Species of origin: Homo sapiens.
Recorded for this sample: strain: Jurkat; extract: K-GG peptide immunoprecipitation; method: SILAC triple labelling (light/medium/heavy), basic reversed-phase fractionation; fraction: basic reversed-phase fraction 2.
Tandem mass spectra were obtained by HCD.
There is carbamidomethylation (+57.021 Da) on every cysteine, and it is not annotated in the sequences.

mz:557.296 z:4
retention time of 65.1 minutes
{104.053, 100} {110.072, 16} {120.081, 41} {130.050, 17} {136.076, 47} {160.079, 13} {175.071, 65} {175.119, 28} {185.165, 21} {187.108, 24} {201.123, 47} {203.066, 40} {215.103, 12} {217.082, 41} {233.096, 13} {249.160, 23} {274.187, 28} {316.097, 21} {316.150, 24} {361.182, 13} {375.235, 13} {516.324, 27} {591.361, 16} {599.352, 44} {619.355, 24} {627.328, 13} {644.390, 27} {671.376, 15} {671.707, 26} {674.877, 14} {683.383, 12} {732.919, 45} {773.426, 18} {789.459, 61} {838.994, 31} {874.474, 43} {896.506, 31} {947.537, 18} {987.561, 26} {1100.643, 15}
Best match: DSMTDVIVQHLITEQ[Deamidated]KVRI
Estimated probability: 0.90
Elemental formula: C96H164N26O32S
Calculated mass: 2225.1726 Da
Cleavages seen: 8 of 18
From protein: Intraflagellar transport protein 122 homolog (IFT122, Q9HBG6)
Species: Homo sapiens
Residues the ladder does not order: D1-T4, I12-I19
Fragment matches:
{104.053, 100} [immonium M] {110.072, 16} [immonium H] {120.081, 41} [?] {130.050, 17} [?] {136.076, 47} [?] {160.079, 13} [?] {175.071, 65} [?] {175.119, 28} [?] {185.165, 21} [?] {187.108, 24} [?] {201.123, 47} [?] {203.066, 40} [?] {215.103, 12} [?] {217.082, 41} [?] {233.096, 13} [?] {249.160, 23} [?] {274.187, 28} [?] {316.097, 21} [?] {316.150, 24} [?] {361.182, 13} [?] {375.235, 13} [?] {516.324, 27} [?] {591.361, 16} [?] {599.352, 44} [?] {619.355, 24} [y10 2+] {627.328, 13} [?] {644.390, 27} [?] {671.376, 15} [?] {671.707, 26} [?] {674.877, 14} [y11-NH3 2+] {683.383, 12} [y11 2+] {732.919, 45} [y12 2+] {773.426, 18} [?] {789.459, 61} [y13 2+] {838.994, 31} [y14 2+] {874.474, 43} [?] {896.506, 31} [y15 2+] {947.537, 18} [?] {987.561, 26} [y8] {1100.643, 15} [y9]